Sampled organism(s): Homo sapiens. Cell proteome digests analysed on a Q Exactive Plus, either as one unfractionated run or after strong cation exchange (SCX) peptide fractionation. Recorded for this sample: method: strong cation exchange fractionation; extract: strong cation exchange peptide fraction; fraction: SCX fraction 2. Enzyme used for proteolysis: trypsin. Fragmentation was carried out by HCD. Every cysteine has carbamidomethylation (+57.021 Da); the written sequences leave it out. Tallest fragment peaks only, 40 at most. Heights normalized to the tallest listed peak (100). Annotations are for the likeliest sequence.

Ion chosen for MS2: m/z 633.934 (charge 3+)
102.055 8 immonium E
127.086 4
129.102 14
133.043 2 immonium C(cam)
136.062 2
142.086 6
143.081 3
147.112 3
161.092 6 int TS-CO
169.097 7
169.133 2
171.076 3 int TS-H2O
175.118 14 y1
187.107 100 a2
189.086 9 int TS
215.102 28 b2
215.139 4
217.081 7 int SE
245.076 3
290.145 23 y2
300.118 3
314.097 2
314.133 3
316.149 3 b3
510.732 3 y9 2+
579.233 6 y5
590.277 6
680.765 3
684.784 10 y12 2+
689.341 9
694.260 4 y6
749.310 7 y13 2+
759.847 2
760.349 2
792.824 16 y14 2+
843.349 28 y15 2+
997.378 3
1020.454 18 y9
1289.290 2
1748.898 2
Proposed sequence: DVTSETSCPTKDSSDDR (almost certain, 99%)
PTMs: only the fixed ones | Chemical formula: C72H118N22O36S | Backbone bonds with an ion: 9 of 16 | From protein: PDZ domain-containing protein 8 (PDZD8, Q8NEN9) | Position in protein: 660-676 | Species: Homo sapiens | Residues whose order the peaks leave open: D1-V2, T6-C8, P9-K11, S13-D15